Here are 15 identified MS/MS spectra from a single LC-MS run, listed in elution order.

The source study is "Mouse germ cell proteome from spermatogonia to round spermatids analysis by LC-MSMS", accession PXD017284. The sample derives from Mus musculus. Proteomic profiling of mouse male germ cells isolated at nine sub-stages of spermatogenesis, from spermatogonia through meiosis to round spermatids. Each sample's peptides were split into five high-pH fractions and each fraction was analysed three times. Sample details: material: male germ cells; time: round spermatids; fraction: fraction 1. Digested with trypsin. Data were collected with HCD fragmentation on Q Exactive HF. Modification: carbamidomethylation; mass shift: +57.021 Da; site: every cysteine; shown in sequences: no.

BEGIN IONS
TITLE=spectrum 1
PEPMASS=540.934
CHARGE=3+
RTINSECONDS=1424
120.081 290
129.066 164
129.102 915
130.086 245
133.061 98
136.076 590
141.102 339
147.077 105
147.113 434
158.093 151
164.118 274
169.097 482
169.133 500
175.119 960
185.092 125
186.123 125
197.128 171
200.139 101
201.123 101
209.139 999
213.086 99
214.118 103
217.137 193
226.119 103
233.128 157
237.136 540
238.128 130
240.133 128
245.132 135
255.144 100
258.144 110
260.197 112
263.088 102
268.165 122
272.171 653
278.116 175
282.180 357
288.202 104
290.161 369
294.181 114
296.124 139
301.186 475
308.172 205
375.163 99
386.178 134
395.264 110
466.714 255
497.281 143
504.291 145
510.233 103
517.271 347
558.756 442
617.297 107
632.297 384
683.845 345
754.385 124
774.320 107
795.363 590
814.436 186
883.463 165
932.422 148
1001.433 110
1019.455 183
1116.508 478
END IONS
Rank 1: HVAPVPSHYDVQDR at M+1
P(correct): 99%
Molecular formula: C71H106N22O22 | Organism: Mus musculus
Annotation: 136.076 imm. Y, 141.102 int AP-CO, 158.093 y1-NH3, 169.097 int AP, 169.133 int PV-CO, 175.119 y1, 185.092 int PS, 197.128 int PV, 209.139 a2, 237.136 b2, 268.165 int VAP, 290.161 b3-H2O, 294.181 int PVP, 308.172 b3, 466.714 y7(2+), 504.291 b5, 510.233 y8(2+), 517.271 y4, 558.756 y9(2+), 632.297 y5, 795.363 y6, 932.422 y7, 1001.433 y8-H2O, 1019.455 y8, 1116.508 y9

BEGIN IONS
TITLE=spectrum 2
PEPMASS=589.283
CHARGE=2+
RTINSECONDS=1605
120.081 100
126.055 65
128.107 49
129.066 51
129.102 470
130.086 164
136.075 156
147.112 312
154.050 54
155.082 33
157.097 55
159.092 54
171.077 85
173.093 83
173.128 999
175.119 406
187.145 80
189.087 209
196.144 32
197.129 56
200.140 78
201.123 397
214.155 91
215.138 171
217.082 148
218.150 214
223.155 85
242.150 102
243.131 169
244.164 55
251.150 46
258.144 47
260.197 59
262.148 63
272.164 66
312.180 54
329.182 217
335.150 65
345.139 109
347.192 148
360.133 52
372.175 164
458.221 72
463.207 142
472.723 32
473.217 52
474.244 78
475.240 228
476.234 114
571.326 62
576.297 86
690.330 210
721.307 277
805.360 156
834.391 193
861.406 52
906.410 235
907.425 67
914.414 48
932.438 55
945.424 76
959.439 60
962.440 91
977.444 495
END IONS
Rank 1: SIATDNLQCR
P(correct): 99%
Molecular formula: C46H80N16O18S | Organism: Mus musculus
Annotation: 173.128 a2, 175.119 y1, 201.123 b2, 244.164 a3, 272.164 b3, 335.150 y2, 463.207 y3, 690.330 y5, 805.360 y6, 906.410 y7, 959.439 y8-H2O, 977.444 y8

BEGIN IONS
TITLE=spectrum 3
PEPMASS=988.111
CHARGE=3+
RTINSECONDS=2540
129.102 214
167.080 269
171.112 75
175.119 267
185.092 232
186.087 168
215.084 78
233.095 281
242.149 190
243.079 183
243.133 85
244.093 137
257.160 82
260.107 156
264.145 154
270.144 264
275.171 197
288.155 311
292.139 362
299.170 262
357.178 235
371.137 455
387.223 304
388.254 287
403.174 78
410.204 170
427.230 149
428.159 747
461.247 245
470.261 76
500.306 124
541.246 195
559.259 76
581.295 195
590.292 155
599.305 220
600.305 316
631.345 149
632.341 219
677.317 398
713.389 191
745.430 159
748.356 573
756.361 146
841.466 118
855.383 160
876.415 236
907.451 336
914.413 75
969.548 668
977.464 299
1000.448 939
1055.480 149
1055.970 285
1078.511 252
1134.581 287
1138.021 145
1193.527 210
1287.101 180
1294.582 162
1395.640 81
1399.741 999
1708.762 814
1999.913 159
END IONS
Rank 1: EMQGLQFQPGHPSETSETTQASESQAR at M+1
P(correct): 99%
Molecular formula: C121H189N37O48S | Organism: Mus musculus
Annotation: 167.080 int PS-H2O, 171.112 int GL, 175.119 y1, 185.092 int PS, 186.087 int QG, 233.095 a2, 242.149 int LQ, 243.079 b2-H2O, 260.107 int MQ, 292.139 int PGH, 299.170 int QGL, 371.137 b3-H2O, 427.230 int QGLQ, 428.159 b4-H2O, 461.247 y4, 541.246 b5-H2O, 559.259 b5, 590.292 y5, 677.317 y6, 748.356 y7, 876.415 y8, 914.413 y17-H2O(2+), 977.464 y9, 1000.448 y19(2+), 1055.480 y20-H2O(2+), 1055.970 y20-NH3(2+), 1078.511 y10, 1138.021 y21(2+), 1193.527 y22-NH3(2+), 1287.101 y24(2+), 1294.582 y12, 1395.640 y13, 1708.762 y16, 1999.913 y19

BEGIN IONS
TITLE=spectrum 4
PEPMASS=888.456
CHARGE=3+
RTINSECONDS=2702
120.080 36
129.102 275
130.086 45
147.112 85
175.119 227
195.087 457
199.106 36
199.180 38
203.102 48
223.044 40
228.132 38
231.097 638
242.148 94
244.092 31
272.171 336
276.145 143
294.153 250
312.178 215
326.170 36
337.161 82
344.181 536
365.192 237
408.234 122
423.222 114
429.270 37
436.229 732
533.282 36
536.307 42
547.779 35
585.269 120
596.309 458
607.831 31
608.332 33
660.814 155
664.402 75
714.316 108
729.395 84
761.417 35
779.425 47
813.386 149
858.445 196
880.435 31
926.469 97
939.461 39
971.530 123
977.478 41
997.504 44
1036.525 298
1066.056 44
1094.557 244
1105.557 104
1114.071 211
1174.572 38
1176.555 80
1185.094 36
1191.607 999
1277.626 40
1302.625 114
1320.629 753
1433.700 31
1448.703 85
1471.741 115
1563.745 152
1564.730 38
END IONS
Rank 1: HGVAAPPVELKDQEPPAIVESGEHR at M+1
P(correct): 99%
Molecular formula: C116H184N34O38 | Organism: Mus musculus
Annotation: 175.119 y1, 195.087 b2, 228.132 int GVA, 242.148 int VAA, 244.092 int DQ, 276.145 b3-H2O, 294.153 b3, 312.178 y2, 326.170 int PVE, 365.192 b4, 408.234 a5, 423.222 int PPVE, 436.229 b5, 533.282 b6, 536.307 int PPVEL, 547.779 y10(2+), 585.269 y5, 596.309 y11(2+), 607.831 b12(2+), 608.332 b12(2+) M+1, 664.402 int PPVELK, 714.316 y6, 729.395 b8, 813.386 y7, 858.445 b9, 926.469 y8, 971.530 b10, 997.504 y9, 1094.557 y10, 1105.557 y20-NH3(2+), 1114.071 y20(2+), 1174.572 y11-NH3, 1185.094 y22(2+), 1191.607 y11, 1302.625 y12-H2O, 1448.703 y13, 1471.741 b14, 1563.745 y14

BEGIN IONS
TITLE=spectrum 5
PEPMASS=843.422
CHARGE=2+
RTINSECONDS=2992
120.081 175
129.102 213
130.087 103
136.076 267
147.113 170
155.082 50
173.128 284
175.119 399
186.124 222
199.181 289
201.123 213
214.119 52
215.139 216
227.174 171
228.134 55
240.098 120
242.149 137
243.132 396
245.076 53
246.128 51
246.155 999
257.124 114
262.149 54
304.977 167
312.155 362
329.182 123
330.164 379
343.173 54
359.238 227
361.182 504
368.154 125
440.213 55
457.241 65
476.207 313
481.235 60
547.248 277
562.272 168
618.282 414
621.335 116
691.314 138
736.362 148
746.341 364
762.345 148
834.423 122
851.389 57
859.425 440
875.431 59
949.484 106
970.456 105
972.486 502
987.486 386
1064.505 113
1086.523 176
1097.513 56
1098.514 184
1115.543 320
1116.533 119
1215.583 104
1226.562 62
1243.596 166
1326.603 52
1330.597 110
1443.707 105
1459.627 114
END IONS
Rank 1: LESLQQQLQAAN[Deamidated]DAR
P(correct): 99%
Molecular formula: C69H116N22O27 | Organism: Mus musculus
Annotation: 173.128 int SL-CO, 175.119 y1, 201.123 int SL, 215.139 a2, 242.149 int LQ, 243.132 b2, 246.155 y2, 257.124 int QQ, 312.155 b3-H2O, 329.182 int SLQ, 330.164 b3, 343.173 y3-H2O, 361.182 y3, 457.241 int SLQQ, 476.207 y4, 547.248 y5, 618.282 y6, 746.341 y7, 834.423 precursor-H2O(2+), 859.425 y8, 970.456 y9-NH3, 987.486 y9, 1098.514 y10-NH3, 1115.543 y10, 1226.562 y11-NH3, 1243.596 y11, 1443.707 y13

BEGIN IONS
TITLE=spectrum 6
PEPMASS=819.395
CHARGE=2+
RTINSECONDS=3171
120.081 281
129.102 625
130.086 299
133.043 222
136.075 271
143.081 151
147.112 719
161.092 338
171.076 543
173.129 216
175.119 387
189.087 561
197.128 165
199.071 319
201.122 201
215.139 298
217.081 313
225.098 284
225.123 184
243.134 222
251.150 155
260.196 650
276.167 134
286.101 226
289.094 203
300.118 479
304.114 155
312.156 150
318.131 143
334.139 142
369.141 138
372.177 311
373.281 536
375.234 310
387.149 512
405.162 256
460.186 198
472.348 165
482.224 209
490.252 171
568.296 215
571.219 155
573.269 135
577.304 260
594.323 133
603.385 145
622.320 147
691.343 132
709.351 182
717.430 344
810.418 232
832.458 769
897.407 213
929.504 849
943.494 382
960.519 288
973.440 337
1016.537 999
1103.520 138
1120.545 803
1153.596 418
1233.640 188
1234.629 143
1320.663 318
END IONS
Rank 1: TSESLCQN[Deamidated]NMVILK
P(correct): 90%
Competing matches: TSESLCQNN[Deamidated]MVILK (10%)
Positional isomers that this scan does not fully resolve.
Molecular formula: C67H116N18O25S2 | Organism: Mus musculus
Annotation, taking the likeliest candidate: 129.102 y1-H2O, 130.086 y1-NH3, 133.043 imm. C(cam), 147.112 y1, 161.092 a2, 171.076 b2-H2O, 173.129 int SL-CO, 189.087 b2, 199.071 int SE-H2O, 201.122 int SL, 217.081 int SE, 260.196 y2, 286.101 int SES-H2O, 289.094 int CQ, 300.118 b3-H2O, 304.114 int SES, 318.131 b3, 373.281 y3, 387.149 b4-H2O, 405.162 b4, 460.186 int N[Deamidated]NMV, 472.348 y4, 603.385 y5, 717.430 y6, 832.458 y7, 943.494 y8-NH3, 960.519 y8, 1103.520 y9-NH3, 1120.545 y9, 1233.640 y10, 1320.663 y11

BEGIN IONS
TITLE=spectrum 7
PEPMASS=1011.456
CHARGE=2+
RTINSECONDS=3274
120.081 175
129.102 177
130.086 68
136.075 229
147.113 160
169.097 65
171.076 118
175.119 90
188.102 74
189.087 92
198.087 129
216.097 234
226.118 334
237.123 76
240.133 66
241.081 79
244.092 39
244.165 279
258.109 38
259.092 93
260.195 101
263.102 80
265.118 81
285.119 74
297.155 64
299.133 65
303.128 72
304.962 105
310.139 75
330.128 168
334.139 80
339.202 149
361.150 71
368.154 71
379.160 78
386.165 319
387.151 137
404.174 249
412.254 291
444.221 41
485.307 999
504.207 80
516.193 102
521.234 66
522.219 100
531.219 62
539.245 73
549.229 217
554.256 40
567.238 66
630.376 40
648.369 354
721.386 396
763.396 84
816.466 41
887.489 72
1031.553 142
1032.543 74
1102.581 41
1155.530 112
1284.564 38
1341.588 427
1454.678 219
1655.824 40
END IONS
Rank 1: STNTYIGEDNYDYPQIK at M+1
P(correct): 99%
Molecular formula: C89H129N21O33 | Organism: Mus musculus
Annotation: 129.102 y1-H2O, 130.086 y1-NH3, 136.075 imm. Y, 147.113 y1, 171.076 b2-H2O, 188.102 int TN-CO, 189.087 b2, 198.087 int TN-H2O, 216.097 int TN, 226.118 int PQ, 237.123 int TY-CO, 260.195 y2, 265.118 int TY, 285.119 b3-H2O, 303.128 b3, 339.202 int PQI, 361.150 int NTY-H2O, 379.160 int NTY, 386.165 b4-H2O, 387.151 b4-NH3, 404.174 b4, 485.307 y4, 504.207 int DYPQ, 539.245 a5, 549.229 b5-H2O, 567.238 b5, 648.369 y5, 763.396 y6, 1155.530 y9, 1284.564 y10, 1341.588 y11, 1454.678 y12

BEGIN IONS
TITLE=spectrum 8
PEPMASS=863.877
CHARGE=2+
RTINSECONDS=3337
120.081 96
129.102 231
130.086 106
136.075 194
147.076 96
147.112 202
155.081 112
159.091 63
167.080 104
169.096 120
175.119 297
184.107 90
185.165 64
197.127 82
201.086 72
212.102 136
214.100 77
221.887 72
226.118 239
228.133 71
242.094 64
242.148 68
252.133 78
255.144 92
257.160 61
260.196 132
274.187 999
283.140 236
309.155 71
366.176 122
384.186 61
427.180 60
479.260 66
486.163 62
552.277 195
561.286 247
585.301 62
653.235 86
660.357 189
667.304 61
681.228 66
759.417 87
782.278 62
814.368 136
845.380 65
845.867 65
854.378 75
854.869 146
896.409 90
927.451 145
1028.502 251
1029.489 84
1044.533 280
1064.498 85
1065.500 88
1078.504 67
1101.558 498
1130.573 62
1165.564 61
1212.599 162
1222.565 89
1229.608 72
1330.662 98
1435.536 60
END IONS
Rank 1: QMEDGHTLFDYDVR at M+1
P(correct): 99%
Molecular formula: C74H108N20O26S | Organism: Mus musculus
Annotation: 120.081 imm. F, 136.075 imm. Y, 175.119 y1, 242.094 b2-H2O, 257.160 y2-NH3, 274.187 y2, 486.163 b4-H2O, 552.277 y4, 667.304 y5, 681.228 b6-NH3, 782.278 b7-NH3, 814.368 y6, 854.378 precursor-H2O(2+), 854.869 precursor-NH3(2+), 927.451 y7, 1028.502 y8, 1165.564 y9, 1435.536 b12-NH3

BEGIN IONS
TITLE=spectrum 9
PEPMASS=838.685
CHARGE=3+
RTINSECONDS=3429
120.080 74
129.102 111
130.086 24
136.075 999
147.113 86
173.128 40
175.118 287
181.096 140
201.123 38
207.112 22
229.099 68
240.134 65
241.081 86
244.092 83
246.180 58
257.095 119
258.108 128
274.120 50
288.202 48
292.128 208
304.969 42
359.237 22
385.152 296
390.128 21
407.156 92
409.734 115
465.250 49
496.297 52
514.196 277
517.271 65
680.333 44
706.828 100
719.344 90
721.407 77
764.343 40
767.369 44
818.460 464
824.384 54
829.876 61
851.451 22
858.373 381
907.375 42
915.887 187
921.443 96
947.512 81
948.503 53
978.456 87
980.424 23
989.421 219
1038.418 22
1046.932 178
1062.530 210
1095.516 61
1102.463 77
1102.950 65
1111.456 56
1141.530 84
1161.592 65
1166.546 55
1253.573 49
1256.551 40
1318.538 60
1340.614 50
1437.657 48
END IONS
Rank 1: GAYQDFN[Deamidated]GMDRDYGPGSYGGLDR at M+2
P(correct): 90%
Molecular formula: C107H150N30O39S
Annotation: 120.080 imm. F, 136.075 imm. Y, 175.118 y1, 244.092 int QD, 274.120 b3-H2O, 292.128 b3, 407.156 int YQD, 517.271 y5, 680.333 y6, 706.828 y13(2+), 764.343 y14(2+), 767.369 y7, 824.384 y8, 858.373 y16(2+), 907.375 y17-NH3(2+), 915.887 y17(2+), 921.443 y9, 978.456 y10, 980.424 y18-H2O(2+), 989.421 y18(2+), 1038.418 y19-NH3(2+), 1046.932 y19(2+), 1102.463 y20-NH3(2+), 1102.950 b21-H2O(2+), 1141.530 y11, 1256.551 y12

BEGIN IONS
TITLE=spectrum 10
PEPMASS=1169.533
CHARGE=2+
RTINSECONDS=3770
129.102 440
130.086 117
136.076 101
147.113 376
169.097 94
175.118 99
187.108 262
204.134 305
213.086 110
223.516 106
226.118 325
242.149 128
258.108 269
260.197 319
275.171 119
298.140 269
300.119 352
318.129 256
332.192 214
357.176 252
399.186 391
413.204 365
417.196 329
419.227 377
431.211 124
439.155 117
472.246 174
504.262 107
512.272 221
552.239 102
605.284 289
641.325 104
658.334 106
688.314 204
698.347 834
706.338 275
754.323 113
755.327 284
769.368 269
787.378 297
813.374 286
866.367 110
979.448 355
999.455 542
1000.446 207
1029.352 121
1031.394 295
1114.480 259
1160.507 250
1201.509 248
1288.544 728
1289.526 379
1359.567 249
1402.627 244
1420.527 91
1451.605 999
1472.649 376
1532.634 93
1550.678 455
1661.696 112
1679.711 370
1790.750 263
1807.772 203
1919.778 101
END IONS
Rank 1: VSETLQEVYSSDWDGHEDLK at M+1
P(correct): 90%
Molecular formula: C101H149N25O39 | Organism: Mus musculus
Annotation: 129.102 y1-H2O, 130.086 y1-NH3, 136.076 imm. Y, 147.113 y1, 169.097 b2-H2O, 187.108 b2, 242.149 int LQ, 258.108 int QE, 260.197 y2, 298.140 b3-H2O, 300.119 int SET-H2O, 318.129 int SET, 357.176 int QEV, 399.186 b4-H2O, 417.196 b4, 431.211 int SETL, 439.155 int DGHE, 504.262 y4, 512.272 b5-H2O, 641.325 y5, 658.334 b6, 698.347 y6, 769.368 b7-H2O, 787.378 b7, 813.374 y7, 999.455 y8, 1114.480 y9, 1160.507 precursor-NH3(2+), 1201.509 y10, 1288.544 y11, 1451.605 y12, 1550.678 y13, 1661.696 y14-H2O, 1679.711 y14, 1790.750 y15-NH3, 1807.772 y15

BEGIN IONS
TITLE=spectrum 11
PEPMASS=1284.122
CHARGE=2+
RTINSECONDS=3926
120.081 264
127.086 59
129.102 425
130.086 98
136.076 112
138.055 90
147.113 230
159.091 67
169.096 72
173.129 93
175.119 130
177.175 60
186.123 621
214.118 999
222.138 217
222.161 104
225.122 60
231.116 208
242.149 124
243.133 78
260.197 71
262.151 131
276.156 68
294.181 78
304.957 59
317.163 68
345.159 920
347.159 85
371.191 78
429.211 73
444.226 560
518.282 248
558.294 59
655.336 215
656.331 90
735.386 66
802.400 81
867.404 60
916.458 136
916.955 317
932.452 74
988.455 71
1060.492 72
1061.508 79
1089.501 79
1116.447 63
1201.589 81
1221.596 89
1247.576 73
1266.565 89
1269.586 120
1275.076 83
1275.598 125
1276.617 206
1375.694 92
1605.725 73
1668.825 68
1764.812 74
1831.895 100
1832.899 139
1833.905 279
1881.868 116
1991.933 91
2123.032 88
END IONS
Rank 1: NVMVLQDENFVSKEEFHEIEK at M+3
P(correct): 98%
Molecular formula: C113H174N28O38S
Annotation: 120.081 imm. F, 129.102 y1-H2O, 130.086 y1-NH3, 147.113 y1, 186.123 a2, 214.118 b2, 225.122 int EI-H2O, 231.116 int VM, 242.149 int LQ, 243.133 int EI, 276.156 y2, 317.163 a3, 345.159 b3, 444.226 b4, 518.282 y4, 655.336 y5, 802.400 y6, 1060.492 y8, 1275.598 y10, 1764.812 y14

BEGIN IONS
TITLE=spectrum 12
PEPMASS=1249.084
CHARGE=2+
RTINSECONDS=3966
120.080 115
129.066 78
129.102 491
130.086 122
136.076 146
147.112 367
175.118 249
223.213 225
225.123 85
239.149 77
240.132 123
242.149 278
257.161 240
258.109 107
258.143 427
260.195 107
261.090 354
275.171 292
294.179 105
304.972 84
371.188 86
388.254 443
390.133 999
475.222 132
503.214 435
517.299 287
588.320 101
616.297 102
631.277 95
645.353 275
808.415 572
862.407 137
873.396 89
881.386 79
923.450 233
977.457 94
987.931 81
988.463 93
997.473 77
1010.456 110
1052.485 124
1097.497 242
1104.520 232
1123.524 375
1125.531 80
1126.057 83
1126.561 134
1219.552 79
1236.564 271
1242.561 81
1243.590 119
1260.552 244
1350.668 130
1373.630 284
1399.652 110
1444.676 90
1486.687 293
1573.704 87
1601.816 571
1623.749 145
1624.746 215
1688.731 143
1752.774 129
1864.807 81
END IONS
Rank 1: MEEILQEHSYIAEDYGAELQK at M+1
P(correct): 99%
Molecular formula: C109H166N26O39S | Organism: Mus musculus
Annotation: 129.066 int GA, 129.102 y1-H2O, 130.086 y1-NH3, 136.076 imm. Y, 147.112 y1, 242.149 int LQ, 257.161 y2-H2O, 258.109 int QE, 258.143 y2-NH3, 261.090 b2, 275.171 y2, 371.188 int LQE, 388.254 y3, 390.133 b3, 475.222 a4, 503.214 b4, 517.299 y4, 616.297 b5, 645.353 y6, 808.415 y7, 873.396 b7, 923.450 y8, 988.463 y17-H2O(2+), 997.473 y17(2+), 1010.456 b8, 1052.485 y9, 1097.497 b9, 1123.524 y10, 1260.552 b10, 1373.630 b11, 1399.652 y12, 1444.676 b12, 1486.687 y13, 1573.704 b13, 1623.749 y14, 1624.746 y14 M+1, 1688.731 b14, 1752.774 y15

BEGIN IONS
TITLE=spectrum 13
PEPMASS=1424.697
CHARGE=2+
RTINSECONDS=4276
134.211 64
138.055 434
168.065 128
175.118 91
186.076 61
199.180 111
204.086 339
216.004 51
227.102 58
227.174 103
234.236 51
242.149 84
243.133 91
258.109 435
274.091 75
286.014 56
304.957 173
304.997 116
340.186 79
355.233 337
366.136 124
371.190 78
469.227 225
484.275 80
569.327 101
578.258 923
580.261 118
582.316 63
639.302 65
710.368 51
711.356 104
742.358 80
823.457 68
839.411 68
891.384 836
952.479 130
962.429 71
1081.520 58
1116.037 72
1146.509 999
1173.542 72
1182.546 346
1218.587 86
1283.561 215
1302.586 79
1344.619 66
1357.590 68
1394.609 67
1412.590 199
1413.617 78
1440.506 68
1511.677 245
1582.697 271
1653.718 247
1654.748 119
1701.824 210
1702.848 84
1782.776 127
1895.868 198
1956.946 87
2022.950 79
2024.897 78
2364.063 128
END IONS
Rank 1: LLQEPELELEAAVEHPSAPSEPSCSK at M+1
P(correct): 90%
Molecular formula: C122H195N31O45S | Organism: Mus musculus
Annotation: 199.180 a2, 227.102 int EP, 227.174 b2, 242.149 int LQ, 243.133 int EL, 258.109 int QE, 340.186 int PEL, 355.233 b3, 371.190 int LQE, 469.227 int EPEL, 484.275 b4, 578.258 y5, 710.368 b6, 711.356 int PELELE, 823.457 b7, 891.384 y8, 952.479 b8, 962.429 y9, 1146.509 y11, 1173.542 y22-H2O(2+), 1182.546 y22(2+), 1218.587 b23-H2O(2+), 1283.561 y12, 1302.586 y24-NH3(2+), 1394.609 y13-H2O, 1412.590 y13, 1511.677 y14, 1582.697 y15, 1653.718 y16, 1782.776 y17, 1895.868 y18, 1956.946 b18, 2024.897 y19, 2364.063 y22

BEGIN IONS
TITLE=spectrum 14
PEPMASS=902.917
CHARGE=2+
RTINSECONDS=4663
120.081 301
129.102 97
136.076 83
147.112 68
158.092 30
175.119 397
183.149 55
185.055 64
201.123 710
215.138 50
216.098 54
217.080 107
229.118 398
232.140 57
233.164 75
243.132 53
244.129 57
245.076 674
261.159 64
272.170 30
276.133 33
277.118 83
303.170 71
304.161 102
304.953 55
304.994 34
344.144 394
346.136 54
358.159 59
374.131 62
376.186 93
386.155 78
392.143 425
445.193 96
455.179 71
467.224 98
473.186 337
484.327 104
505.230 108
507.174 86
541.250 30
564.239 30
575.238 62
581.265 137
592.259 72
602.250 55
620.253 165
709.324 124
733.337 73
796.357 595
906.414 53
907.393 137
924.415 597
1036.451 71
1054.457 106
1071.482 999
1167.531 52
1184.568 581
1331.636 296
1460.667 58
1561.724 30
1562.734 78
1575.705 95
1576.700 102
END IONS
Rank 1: DIDEFLFQSQNYER at M+1
P(correct): 90%
Molecular formula: C80H114N20O28
Annotation: 120.081 imm. F, 136.076 imm. Y, 158.092 y1-NH3, 175.119 y1, 201.123 a2, 216.098 int QS, 217.080 int DE-CO, 229.118 b2, 233.164 int FL-CO, 245.076 int DE, 261.159 int FL, 276.133 int FQ, 277.118 int EF, 304.161 y2, 344.144 b3, 358.159 int IDE, 374.131 int DEF-H2O, 392.143 int DEF, 445.193 a4, 455.179 b4-H2O, 467.224 y3, 473.186 b4, 505.230 int IDEF, 564.239 y4-NH3, 581.265 y4, 592.259 a5, 602.250 b5-H2O, 620.253 b5, 709.324 y5, 733.337 b6, 796.357 y6, 907.393 y7-NH3, 924.415 y7, 1054.457 y8-NH3, 1071.482 y8, 1167.531 y9-NH3, 1184.568 y9, 1331.636 y10, 1460.667 y11, 1575.705 y12, 1576.700 y12 M+1

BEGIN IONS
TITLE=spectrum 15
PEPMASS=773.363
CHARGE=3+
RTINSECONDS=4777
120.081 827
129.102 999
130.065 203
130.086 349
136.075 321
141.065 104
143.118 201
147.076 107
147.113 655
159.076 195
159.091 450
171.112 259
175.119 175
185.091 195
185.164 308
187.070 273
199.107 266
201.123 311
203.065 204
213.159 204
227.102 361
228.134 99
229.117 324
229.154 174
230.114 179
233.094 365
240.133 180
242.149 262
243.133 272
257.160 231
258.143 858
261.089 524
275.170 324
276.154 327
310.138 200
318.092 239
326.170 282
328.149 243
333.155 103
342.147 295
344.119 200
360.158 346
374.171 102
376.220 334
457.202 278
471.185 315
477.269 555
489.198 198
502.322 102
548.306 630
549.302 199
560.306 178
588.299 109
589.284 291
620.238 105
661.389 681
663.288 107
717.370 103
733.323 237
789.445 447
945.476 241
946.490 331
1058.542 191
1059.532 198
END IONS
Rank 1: EMVEM[Oxidation]LFSDDSDLQLATTQK at M+1
P(correct): 90%
Molecular formula: C97H157N23O38S2 | Organism: Mus musculus
Annotation: 120.081 imm. F, 129.102 y1-H2O, 130.086 y1-NH3, 147.113 y1, 201.123 int VE-CO, 203.065 int SD, 229.117 int VE, 230.114 int TQ, 233.094 a2, 242.149 int LQ, 257.160 y2-H2O, 258.143 y2-NH3, 261.089 b2, 275.170 y2, 318.092 int SDD, 342.147 b3-H2O, 360.158 b3, 376.220 y3, 471.185 b4-H2O, 477.269 y4, 489.198 b4, 548.306 y5, 661.389 y6, 789.445 y7